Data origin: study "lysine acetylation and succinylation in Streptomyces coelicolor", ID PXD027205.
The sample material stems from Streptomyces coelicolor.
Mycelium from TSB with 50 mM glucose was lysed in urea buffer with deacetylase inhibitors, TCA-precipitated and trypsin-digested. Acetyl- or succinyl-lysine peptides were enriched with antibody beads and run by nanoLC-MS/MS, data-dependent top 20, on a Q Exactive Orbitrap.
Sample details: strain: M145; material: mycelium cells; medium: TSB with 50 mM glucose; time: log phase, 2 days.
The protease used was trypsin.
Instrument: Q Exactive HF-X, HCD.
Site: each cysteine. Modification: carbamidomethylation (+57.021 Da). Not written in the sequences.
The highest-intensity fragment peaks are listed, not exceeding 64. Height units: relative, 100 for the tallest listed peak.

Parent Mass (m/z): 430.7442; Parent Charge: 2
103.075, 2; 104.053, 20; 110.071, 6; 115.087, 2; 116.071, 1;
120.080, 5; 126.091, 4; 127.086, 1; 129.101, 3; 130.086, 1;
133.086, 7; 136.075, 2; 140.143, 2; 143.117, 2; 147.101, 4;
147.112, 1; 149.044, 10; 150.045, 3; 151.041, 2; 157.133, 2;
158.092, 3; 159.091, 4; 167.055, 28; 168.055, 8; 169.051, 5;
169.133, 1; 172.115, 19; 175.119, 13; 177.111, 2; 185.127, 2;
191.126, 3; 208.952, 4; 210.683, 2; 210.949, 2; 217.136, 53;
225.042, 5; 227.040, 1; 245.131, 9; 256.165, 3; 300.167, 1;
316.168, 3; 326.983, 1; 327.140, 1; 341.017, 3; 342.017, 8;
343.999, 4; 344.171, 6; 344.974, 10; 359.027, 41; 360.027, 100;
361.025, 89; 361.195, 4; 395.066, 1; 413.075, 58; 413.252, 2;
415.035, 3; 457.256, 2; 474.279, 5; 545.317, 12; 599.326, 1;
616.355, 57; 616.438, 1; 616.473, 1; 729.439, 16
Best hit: MLAALWR - near certain, 99%
PTMs: none
Calculated monoisotopic mass: 859.4738 Da
Precursor error: +0.0 ppm
Share of listed intensity explained: 31%
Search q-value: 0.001
From protein: Uncharacterized protein (desD, Q9L069)
Residues: 367-373
Organism: Streptomyces coelicolor
Identified fragments: 175.119 is y1 | 361.195 is y2 | 474.279 is y3 | 545.317 is y4 | 616.355 is y5 | 729.439 is y6 | 245.131 is b2 | 316.168 is b3 | 158.092 is y1-NH3 | 344.171 is y2-NH3 | 457.256 is y3-NH3 | 599.326 is y5-NH3 | 300.167 is y5-NH3++ | 217.136 is a2 | 256.165 is internal LAA | 104.053 is M immonium | 159.091 is W immonium